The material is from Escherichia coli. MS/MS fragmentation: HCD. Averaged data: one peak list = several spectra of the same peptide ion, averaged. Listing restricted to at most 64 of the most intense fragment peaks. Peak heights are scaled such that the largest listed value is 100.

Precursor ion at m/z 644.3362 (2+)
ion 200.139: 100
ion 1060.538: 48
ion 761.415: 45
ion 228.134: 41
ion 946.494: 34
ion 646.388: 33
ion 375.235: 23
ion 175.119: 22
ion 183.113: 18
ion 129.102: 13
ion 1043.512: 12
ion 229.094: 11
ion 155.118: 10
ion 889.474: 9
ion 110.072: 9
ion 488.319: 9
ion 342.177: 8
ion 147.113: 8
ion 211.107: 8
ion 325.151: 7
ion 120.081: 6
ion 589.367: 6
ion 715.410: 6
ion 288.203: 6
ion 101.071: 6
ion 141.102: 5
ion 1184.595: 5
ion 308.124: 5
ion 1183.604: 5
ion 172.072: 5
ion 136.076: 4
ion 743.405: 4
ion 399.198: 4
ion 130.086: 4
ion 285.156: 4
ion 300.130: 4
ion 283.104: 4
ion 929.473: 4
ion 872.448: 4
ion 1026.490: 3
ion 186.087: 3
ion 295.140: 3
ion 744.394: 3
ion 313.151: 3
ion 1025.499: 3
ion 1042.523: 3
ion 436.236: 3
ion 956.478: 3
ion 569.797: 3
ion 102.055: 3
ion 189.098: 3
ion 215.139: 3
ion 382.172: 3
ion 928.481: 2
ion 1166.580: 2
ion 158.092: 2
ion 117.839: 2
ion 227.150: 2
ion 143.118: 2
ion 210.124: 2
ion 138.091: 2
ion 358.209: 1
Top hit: NLNGQN(deam)GTISLR [almost certain]
PTMs: deamidation on N6 | Calculated monoisotopic mass: 1286.6579 Da | Bonds covered: 10 of 11
What each peak is:
| m/z | ion |
|---|---|
| 101.07 | Imm-Q |
| 158.09 | y1-NH3 |
| 172.07 | NG internal |
| 175.12 | y1 |
| 186.09 | GQ internal |
| 200.14 | a2 |
| 210.12 | b2-H2O |
| 211.11 | b2-NH3 |
| 215.14 | TI internal |
| 228.13 | b2 |
| 285.16 | LNG internal |
| 288.20 | y2 |
| 300.13 | NGQ internal |
| 325.15 | b3-NH3 |
| 342.18 | b3 |
| 358.21 | y3-NH3 |
| 375.24 | y3 |
| 382.17 | b4-NH3 |
| 399.20 | b4 |
| 436.24 | y8-H2O++ |
| 488.32 | y4 |
| 589.37 | y5 |
| 646.39 | y6 |
| 743.41 | y7-H2O |
| 744.39 | y7-NH3 |
| 761.42 | y7 |
| 872.45 | y8-NH3 |
| 889.47 | y8 |
| 928.48 | y9-H2O |
| 929.47 | y9-NH3 |
| 946.49 | y9 |
| 1042.52 | y10-H2O |
| 1043.51 | y10-NH3 |
| 1060.54 | y10 |